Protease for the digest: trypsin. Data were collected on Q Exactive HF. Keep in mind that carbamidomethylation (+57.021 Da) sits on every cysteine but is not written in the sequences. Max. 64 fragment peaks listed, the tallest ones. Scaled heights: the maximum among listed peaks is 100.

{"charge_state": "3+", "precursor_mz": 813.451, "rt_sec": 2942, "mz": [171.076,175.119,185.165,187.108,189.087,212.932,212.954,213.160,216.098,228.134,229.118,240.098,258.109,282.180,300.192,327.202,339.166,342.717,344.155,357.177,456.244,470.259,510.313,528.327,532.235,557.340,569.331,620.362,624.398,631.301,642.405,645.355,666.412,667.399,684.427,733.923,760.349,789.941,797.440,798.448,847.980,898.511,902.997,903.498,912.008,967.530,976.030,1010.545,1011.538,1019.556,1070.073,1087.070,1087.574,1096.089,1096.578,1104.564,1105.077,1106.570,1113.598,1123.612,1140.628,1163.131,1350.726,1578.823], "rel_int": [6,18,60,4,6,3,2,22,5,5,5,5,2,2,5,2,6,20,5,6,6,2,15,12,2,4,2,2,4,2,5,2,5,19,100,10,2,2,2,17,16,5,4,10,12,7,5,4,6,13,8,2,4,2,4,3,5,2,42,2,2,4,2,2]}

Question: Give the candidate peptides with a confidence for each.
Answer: IVSTSQQVEVQVLEVDPQKRR
Reliability: very strong, 99%
Not ruled out: none in contention

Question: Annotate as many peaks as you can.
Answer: ST-H2O internal (171.08); y1 (175.12); a2 (185.17); VS internal (187.11); ST internal (189.09); b2 (213.16); SQ internal (216.10); QV internal (228.13); VE internal (229.12); b3-H2O (282.18); b3 (300.19); VQV internal (327.20); QVE-H2O internal (339.17); y5++ (342.72); SQQ internal (344.16); QVE internal (357.18); QVEV internal (456.24); b5-H2O (470.26); PQKR internal (510.31); y10++ (620.36); y5-NH3 (667.40); y5 (684.43); y12++ (733.92); y13-NH3++ (789.94); y13++ (798.45); y14++ (847.98); y15-H2O++ (903.00); y15-NH3++ (903.50); y15++ (912.01); y16-NH3++ (967.53); y16++ (976.03); y8-NH3 (1010.55); y17++ (1019.56); y18++ (1070.07); y19-NH3++ (1105.08); y19++ (1113.60); y9-NH3 (1123.61); y20++ (1163.13)

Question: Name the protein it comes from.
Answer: 30S ribosomal protein S1 (SAMN04488557_0384, A0A1I7MV01, Hyphomicrobium facile), residues 333 to 353; the same sequence is also encoded elsewhere (other genes: 1).

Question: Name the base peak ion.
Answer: The peak at m/z 684.427 is the ion y5, which here means the last 5 residues (PQKRR), charge 1+.

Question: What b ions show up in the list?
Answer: b2 and b3.

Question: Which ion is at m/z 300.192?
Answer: The peak at m/z 300.192 is b3: the first 3 residues (IVS), charge 1+.